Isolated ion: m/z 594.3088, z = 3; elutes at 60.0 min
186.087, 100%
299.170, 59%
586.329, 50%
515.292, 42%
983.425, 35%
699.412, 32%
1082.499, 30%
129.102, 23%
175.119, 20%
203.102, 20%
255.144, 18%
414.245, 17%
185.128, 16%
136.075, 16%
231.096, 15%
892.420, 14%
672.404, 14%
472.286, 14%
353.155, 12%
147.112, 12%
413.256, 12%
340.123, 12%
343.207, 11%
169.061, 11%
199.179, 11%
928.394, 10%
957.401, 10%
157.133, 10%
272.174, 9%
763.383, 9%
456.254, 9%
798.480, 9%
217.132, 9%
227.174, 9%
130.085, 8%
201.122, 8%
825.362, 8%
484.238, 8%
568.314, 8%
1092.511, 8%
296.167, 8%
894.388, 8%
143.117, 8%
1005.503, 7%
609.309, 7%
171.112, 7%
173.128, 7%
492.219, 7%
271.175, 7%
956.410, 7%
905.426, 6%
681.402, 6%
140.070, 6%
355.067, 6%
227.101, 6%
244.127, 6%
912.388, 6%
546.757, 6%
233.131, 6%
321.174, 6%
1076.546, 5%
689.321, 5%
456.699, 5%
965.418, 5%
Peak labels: 175.119: y1; 272.174: y2; 343.207: y3; 414.245: y4; 515.292: y5; 586.329: y6; 699.412: y7; 798.480: y8; 484.238: b4; 825.362: b7; 912.388: b8; 456.699: b8++; 983.425: b9; 492.219: b9++; 1082.499: b10; 255.144: y2-NH3; 568.314: y6-H2O; 681.402: y7-H2O; 894.388: b8-H2O; 965.418: b9-H2O; 244.127: int(ATA)
ID: KPEEPEDSAVIATAAPR
Confidence: high
Molecular formula: C76H125N21O28
Share of listed intensity explained: 38%
Bonds covered: 11 of 16
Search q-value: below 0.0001
Protein match: PWWP domain-containing protein 2B (Pwwp2b, E9Q9M8)
Organism: Mus musculus
Residues whose order the peaks leave open: K1-E4, P5-D7

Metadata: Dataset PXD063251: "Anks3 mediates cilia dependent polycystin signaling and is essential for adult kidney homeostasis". The sample comes from Mus musculus. The sample: strain: Pkd1 flox/flox; Pax8rtTA; TetOCre; material: primary kidney cell culture; extract: anti-Anks3 immunoprecipitate, 75 kDa gel band. The digestion used trypsin. Spectrometer: Q Exactive Plus.